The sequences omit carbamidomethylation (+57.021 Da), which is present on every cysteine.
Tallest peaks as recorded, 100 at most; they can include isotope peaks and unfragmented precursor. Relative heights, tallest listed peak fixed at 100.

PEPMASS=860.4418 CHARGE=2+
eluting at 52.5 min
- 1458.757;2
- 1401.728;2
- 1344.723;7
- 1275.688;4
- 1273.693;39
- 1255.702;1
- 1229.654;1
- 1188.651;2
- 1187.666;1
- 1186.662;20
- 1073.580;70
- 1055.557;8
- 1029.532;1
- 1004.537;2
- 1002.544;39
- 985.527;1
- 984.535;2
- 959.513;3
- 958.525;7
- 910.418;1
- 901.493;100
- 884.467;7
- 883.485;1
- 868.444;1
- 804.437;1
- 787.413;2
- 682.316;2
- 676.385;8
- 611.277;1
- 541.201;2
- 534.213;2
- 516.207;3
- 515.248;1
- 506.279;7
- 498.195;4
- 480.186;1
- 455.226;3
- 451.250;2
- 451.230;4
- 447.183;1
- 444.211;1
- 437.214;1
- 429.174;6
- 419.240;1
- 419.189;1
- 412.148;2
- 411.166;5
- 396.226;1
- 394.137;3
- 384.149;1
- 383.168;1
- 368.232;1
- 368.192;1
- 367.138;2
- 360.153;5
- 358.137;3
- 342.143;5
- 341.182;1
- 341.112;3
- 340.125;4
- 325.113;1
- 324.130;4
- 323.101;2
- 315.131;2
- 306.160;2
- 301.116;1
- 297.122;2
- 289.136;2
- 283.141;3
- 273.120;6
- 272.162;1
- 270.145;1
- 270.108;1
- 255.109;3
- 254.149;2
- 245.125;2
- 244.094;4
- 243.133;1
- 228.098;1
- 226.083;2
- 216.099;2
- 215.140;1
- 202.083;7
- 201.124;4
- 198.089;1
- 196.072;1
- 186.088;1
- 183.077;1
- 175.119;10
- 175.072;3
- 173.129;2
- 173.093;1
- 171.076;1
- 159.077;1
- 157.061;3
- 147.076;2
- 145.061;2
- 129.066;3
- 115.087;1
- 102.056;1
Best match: SSSGGASLATPQGLSLMR (almost certain)
Molecular formula: C70H122N22O26S
Mass error: +4.0 ppm
Intensity explained: 79%
Order not shown by the fragments: G13-L14
Explained peaks:
129.066  internal GA
145.061  internal SG
147.076  a2
157.061  b2-H2O
159.077  internal AS
173.093  internal AT
173.129  internal SL-CO
175.072  b2
175.119  y1
186.088  internal QG
198.089  internal GAS-H2O
201.124  internal SL
202.083  internal SGG
216.099  internal GAS
244.094  b3-H2O
254.149  internal ASL-H2O
270.145  internal ATP
272.162  internal ASL
273.120  internal SGGA
283.141  internal PQG
289.136  y2-NH3
301.116  b4-H2O
306.160  y2
358.137  b5-H2O
396.226  internal PQGL
419.189  a6
419.240  y3
429.174  b6-H2O
447.183  b6
506.279  y4
516.207  b7-H2O
534.213  b7
676.385  y6
787.413  y7-NH3
804.437  y7
883.485  y8-H2O
884.467  y8-NH3
901.493  y8
984.535  y9-H2O
1002.544  y9
1055.557  y10-H2O
1073.580  y10
1186.662  y11
1187.666  y11 iso1
1255.702  y12-H2O
1273.693  y12
1344.723  y13
1401.728  y14
1458.757  y15

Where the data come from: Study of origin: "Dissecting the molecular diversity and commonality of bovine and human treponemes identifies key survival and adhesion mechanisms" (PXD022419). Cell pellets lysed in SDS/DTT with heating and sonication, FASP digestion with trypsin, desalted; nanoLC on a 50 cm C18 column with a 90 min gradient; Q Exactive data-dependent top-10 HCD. Conditions of this sample: material: cell pellet. The protease used was trypsin. The experiment used Q Exactive as its mass spectrometer.